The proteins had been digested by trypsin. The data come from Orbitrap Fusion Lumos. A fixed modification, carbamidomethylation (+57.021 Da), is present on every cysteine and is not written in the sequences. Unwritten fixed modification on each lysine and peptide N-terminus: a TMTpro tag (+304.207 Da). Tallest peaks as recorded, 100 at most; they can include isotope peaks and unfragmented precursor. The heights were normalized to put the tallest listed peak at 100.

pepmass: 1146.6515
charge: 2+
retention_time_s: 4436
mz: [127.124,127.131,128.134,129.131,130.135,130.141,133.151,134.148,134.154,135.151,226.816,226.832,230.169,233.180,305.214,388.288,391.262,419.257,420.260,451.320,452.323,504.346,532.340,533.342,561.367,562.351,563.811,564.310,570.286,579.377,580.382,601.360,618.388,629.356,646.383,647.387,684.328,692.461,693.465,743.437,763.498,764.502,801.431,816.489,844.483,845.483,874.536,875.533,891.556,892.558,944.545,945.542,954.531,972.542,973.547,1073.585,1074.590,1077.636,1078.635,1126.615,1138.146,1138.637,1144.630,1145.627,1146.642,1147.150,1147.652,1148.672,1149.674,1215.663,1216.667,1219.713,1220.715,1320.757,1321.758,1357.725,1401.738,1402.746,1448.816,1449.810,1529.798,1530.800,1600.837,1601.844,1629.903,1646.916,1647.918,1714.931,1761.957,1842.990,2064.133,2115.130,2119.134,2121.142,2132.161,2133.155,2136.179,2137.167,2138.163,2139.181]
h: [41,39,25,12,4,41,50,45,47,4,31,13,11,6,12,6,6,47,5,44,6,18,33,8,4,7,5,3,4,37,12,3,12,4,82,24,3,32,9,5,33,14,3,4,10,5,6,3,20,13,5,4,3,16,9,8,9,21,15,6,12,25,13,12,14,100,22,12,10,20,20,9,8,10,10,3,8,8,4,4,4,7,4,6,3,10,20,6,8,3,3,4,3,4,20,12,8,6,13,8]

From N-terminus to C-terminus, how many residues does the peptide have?
Length: 15 residues.

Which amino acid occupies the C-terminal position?
K, that is, lysine.

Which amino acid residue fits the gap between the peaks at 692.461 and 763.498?
The gap amounts to 71.037; the matching residue is alanine (A) at residue mass 71.037.

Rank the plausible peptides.
NINPTQTAAWQALQK
Estimated probability: 99%

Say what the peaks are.
mz,ion
127.12,tag reporter
127.13,tag reporter
128.13,tag reporter
129.13,tag reporter
130.14,tag reporter
130.14,tag reporter
133.15,tag reporter
134.15,tag reporter
134.15,tag reporter
135.15,tag reporter
305.21,intact tag
391.26,a1
419.26,b1
420.26,b1 M+1
451.32,y1
452.32,y1 M+1
504.35,a2
532.34,b2
533.34,b2 M+1
561.37,y2-18
562.35,y2-17
570.29,int PTQTAA
579.38,y2
580.38,y2 M+1
618.39,a3
629.36,b3-17
646.38,b3
647.39,b3 M+1
692.46,y3
693.47,y3 M+1
743.44,b4
763.50,y4
764.50,y4 M+1
816.49,a5
844.48,b5
845.48,b5 M+1
874.54,y5-17
875.53,y5-17 M+1
891.56,y5
892.56,y5 M+1
944.55,a6
945.54,a6 M+1
954.53,b6-18
972.54,b6
973.55,b6 M+1
1073.59,b7
1074.59,b7 M+1
1077.64,y6
1078.64,y6 M+1
1126.62,b8-18
1138.15,prec-17^2
1144.63,b8
1145.63,b8 M+1
1146.64,prec^2
1148.67,y7
1149.67,y7 M+1
1215.66,b9
1216.67,b9 M+1
1219.71,y8
1220.72,y8 M+1
1320.76,y9
1321.76,y9 M+1
1401.74,b10
1402.75,b10 M+1
1448.82,y10
1449.81,y10 M+1
1529.80,b11
1530.80,b11 M+1
1600.84,b12
1601.84,b12 M+1
1629.90,y12-17
1646.92,y12
1647.92,y12 M+1

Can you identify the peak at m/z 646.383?
The ion b3 gives the peak at m/z 646.383; it corresponds to the first 3 residues (NIN), charge 1+.

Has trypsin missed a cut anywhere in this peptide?
Count: 0.

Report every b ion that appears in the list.
b1, b2, b3, b4, b5, b6, b7, b8, b9, b10, b11 and b12.

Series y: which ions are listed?
y1, y2, y3, y4, y5, y6, y7, y8, y9, y10 and y12.